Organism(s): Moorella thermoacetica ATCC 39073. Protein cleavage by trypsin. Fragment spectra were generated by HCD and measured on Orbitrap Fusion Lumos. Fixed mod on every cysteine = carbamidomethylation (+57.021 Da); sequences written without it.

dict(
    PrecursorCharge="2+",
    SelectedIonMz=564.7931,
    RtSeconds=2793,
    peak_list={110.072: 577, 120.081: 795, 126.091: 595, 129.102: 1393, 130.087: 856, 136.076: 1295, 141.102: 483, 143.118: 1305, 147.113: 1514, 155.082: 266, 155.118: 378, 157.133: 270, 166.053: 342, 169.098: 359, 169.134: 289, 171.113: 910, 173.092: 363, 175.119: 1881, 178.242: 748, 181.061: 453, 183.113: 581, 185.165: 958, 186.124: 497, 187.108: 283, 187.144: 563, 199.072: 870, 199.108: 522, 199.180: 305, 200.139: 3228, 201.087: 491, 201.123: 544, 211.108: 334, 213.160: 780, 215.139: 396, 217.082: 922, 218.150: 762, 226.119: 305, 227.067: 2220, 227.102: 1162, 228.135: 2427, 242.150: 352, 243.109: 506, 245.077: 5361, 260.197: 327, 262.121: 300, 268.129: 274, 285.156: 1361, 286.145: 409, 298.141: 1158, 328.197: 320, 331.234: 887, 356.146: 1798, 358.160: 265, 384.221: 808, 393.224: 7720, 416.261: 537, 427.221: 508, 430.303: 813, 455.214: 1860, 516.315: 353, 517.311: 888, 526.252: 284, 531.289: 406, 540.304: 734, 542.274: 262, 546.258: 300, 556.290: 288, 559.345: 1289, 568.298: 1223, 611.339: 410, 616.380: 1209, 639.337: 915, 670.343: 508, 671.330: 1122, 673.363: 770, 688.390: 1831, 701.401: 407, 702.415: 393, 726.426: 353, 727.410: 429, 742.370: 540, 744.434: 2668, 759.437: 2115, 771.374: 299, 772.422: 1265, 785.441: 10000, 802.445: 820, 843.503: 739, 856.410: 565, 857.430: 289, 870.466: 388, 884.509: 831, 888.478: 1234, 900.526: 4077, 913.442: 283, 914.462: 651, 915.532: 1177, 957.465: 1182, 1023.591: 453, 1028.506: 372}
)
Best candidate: EDVPEEVLAK (99%)
Chemical formula: C49H81N11O19
Backbone bonds with an ion: 8 of 9
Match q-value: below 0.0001
Residues whose order the peaks leave open: E1-D2
Fragment assignments: 147.113 [y(1)] | 218.150 [y(2)] | 331.234 [y(3)] | 430.303 [y(4)] | 559.345 [y(5)] | 688.390 [y(6)] | 785.441 [y(7)] | 393.224 [y(7)^2] | 884.509 [y(8)] | 245.077 [b(2)] | 129.102 [y(1)-H2O] | 130.087 [y(1)-NH3] | 200.139 [y(2)-H2O] | 201.123 [y(2)-NH3] | 384.221 [y(7)-H2O^2] | 227.067 [b(2)-H2O] | 217.082 [a(2)] | 356.146 [int(PEE)] | 358.160 [int(EEV)] | 455.214 [int(VPEE)] | 568.298 [int(PEEVL)] | 639.337 [int(PEEVLA)]
Likely interfering peptide: NLGVQVTIQR [z=2] - 175.119 [y(1)] | 228.135 [b(2)] | 285.156 [b(3)] | 416.261 [y(3)] | 517.311 [y(4)] | 616.380 [y(5)] | 744.434 [y(6)] | 843.503 [y(7)] | 900.526 [y(8)]